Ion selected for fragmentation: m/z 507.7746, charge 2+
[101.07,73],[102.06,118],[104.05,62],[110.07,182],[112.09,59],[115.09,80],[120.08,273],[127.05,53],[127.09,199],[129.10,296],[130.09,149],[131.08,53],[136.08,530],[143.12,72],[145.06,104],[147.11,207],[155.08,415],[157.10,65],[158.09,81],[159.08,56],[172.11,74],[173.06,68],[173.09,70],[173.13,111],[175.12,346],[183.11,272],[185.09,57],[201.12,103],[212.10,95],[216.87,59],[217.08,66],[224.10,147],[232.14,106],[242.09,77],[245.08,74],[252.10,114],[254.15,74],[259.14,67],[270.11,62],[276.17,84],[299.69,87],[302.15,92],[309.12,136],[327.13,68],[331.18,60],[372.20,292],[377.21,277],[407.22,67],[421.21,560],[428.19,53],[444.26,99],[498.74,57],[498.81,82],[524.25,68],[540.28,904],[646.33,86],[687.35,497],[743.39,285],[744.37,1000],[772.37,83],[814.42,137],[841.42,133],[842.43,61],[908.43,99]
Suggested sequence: VTAPC[+57.0215]TPLR [almost certain]
Monoisotopic mass: 1013.5328 Da
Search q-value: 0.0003
Source protein: PH and SEC7 domain-containing protein 1 (PSD, A5PKW4)
Residues: 63-71
Protein's organism: Homo sapiens
Labelled peaks:
  175.12 y1
  646.33 y5
  743.39 y6
  372.20 y6^2
  814.42 y7
  201.12 b2
  158.09 y1-17
  183.11 b2-18
  254.15 b3-18
  173.13 a2
  112.09 Imm-R-17
Looks chimeric with: DGPGFYTTR (2+), giving b2 173.06, b3 270.11, y2 276.17, b4 327.13, y3 377.21, y4 540.28, y5 687.35, y6 744.37, y7 841.42

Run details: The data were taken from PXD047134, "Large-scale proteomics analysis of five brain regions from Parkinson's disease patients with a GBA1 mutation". Species: Homo sapiens. The sample: material: brain tissue; clinical group: idiopathic Parkinson's disease. Protease: trypsin. Which instrument and fragmentation? Q Exactive HF and HCD.